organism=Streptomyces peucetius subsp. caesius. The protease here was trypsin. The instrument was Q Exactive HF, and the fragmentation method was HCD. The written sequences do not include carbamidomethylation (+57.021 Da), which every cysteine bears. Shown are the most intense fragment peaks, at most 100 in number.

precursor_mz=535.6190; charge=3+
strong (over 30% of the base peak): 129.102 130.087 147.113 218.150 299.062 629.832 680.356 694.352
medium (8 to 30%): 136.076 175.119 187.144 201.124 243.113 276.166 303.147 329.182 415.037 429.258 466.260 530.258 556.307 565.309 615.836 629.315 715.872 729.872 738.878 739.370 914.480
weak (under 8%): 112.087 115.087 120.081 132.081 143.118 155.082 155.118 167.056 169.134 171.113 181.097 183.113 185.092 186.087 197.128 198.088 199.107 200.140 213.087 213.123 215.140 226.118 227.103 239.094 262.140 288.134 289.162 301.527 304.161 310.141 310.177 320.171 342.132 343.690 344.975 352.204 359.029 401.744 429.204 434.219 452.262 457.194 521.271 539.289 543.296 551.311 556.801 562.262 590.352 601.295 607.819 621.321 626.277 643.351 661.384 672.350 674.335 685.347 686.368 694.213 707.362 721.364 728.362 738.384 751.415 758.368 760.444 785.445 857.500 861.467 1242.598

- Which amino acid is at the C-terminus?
  Lysine, symbol K.

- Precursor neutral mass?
  1603.835 Da, calculated as (m/z − 1.00728) × 3.

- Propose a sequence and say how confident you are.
  1. YRNIRVEPTEEAK, confident, 99%

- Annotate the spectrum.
  112.087 (immonium R-NH3), 129.102 (y_1-H2O), 130.087 (y_1-NH3), 136.076 (immonium Y), 147.113 (y_1), 171.113 (int(PT-CO)), 181.097 (int(PT-H2O)), 199.107 (int(PT)), 200.140 (y_2-H2O), 201.124 (y_2-NH3), 218.150 (y_2), 227.103 (int(EP)), 303.147 (b_2-NH3), 320.171 (b_2), 329.182 (y_3-H2O), 343.690 (b_5-NH3²⁺), 352.204 (b_5²⁺), 434.219 (b_3), 457.194 (int(EPTE)), 466.260 (b_7²⁺), 521.271 (y_9-NH3²⁺), 556.307 (b_9-H2O²⁺), 556.801 (b_9-NH3²⁺), 565.309 (b_9²⁺), 621.321 (b_10-NH3²⁺), 629.832 (b_10²⁺), 674.335 (y_6), 685.347 (b_11-H2O²⁺), 686.368 (b_5-NH3), 694.352 (b_11²⁺), 721.364 (b_12-NH3²⁺), 729.872 (b_12²⁺), 785.445 (b_6-NH3), 914.480 (b_7-NH3)

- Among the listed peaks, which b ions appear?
  b2, b3, b5, b7, b9, b10, b11 and b12.

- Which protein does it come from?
  DNA-directed RNA polymerase subunit beta' (rpoC, A0ABY6I9X6), residues 1250 to 1262.

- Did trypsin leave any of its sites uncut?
  The count is 2, after R2 and R5.